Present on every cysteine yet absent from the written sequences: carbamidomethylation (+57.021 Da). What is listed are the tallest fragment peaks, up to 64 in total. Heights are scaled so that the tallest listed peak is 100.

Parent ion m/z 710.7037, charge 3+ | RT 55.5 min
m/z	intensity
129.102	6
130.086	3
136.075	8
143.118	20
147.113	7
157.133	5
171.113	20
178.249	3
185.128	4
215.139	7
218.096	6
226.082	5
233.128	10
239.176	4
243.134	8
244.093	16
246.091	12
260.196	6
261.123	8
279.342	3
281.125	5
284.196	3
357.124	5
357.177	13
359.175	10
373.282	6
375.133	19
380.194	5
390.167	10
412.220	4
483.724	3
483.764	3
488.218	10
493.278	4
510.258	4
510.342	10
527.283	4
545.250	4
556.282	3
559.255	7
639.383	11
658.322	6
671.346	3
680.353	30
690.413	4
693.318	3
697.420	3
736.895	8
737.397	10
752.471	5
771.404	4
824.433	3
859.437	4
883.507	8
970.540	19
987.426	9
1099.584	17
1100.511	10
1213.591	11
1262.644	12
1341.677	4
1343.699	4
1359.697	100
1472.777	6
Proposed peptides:
1. VAIENMLPYESMLEHILK [very high, 99%]
Explained intensity: 85%; Protein match: ATP synthase gamma chain (atpG, A0A2D3NBW6); Organism: Prevotella intermedia; Neutral mass: 2129.089 Da; Residues the ladder does not order: V1-A2
Fragment annotation:
129.102	6	y1-H2O
130.086	3	y1-NH3
136.075	8	immonium Y
143.118	20	a2
147.113	7	y1
157.133	5	internal AI-CO
171.113	20	b2
178.249	3	?
185.128	4	internal AI
215.139	7	internal IE-CO
218.096	6	internal NM-CO
226.082	5	internal EN-H2O
233.128	10	internal PY-CO
239.176	4	?
243.134	8	internal IE
244.093	16	internal EN
246.091	12	internal NM
260.196	6	y2
261.123	8	internal PY
279.342	3	?
281.125	5	?
284.196	3	b3
357.124	5	internal ENM-H2O
357.177	13	internal IEN
359.175	10	internal NML
373.282	6	y3
375.133	19	internal ENM
380.194	5	internal LEH
390.167	10	internal PYE
412.220	4	?
483.724	3	?
483.764	3	?
488.218	10	internal IENM
493.278	4	internal LEHI
510.258	4	b5-NH3
510.342	10	y4
527.283	4	b5
545.250	4	?
556.282	3	?
559.255	7	?
639.383	11	y5
658.322	6	b6
671.346	3	y11-H2O^2
680.353	30	y11^2
690.413	4	?
693.318	3	?
697.420	3	?
736.895	8	y12^2
737.397	10	y12^2 iso1
752.471	5	y6
771.404	4	b7
824.433	3	?
859.437	4	y14^2
883.507	8	y7
970.540	19	y8
987.426	9	?
1099.584	17	y9
1100.511	10	?
1213.591	11	?
1262.644	12	y10
1341.677	4	y11-H2O
1343.699	4	?
1359.697	100	y11
1472.777	6	y12

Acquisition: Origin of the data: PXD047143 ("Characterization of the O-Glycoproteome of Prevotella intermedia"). The analysed material came from Prevotella intermedia ATCC 25611 = DSM 20706. Experimental condition: strain: ATCC 25611. Protein digestion was performed with trypsin. The experiment used Orbitrap Fusion Lumos as its mass spectrometer.